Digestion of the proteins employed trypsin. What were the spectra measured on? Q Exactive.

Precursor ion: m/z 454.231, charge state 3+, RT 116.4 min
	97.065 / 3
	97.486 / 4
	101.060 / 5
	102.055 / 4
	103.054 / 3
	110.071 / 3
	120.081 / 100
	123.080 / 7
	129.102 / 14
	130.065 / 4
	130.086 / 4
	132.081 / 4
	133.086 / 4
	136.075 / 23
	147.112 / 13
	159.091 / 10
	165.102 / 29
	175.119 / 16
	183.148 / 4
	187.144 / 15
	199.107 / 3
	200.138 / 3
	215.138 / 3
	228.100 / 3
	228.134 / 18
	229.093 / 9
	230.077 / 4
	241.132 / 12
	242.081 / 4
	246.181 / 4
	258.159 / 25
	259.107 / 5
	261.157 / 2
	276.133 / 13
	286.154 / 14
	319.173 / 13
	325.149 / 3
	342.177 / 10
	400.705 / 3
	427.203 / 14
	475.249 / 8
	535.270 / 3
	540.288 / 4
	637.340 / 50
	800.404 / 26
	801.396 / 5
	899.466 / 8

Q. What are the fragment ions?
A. 110.07: imm. H; 120.08: imm. F; 136.08: imm. Y; 159.09: imm. W; 175.12: y1; 258.16: internal WV-CO; 259.11: b2-NH3; 276.13: b2; 286.15: internal WV; 319.17: y5++; 400.71: y6++; 427.20: y3; 540.29: y4; 637.34: y5; 800.40: y6; 899.47: y7

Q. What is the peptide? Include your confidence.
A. FQWVYPLHDR (very strong)

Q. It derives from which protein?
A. Transposon Ty2-LR2 Gag-Pol polyprotein (TY2B-LR2, P0C2J5), residues 693 to 702; the same sequence is also encoded elsewhere (other genes: 10).

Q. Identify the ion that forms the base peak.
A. The signal at m/z 120.081 is annotated imm. F: the immonium ion of phenylalanine.

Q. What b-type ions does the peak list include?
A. b2.

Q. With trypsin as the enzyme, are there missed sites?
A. No, none.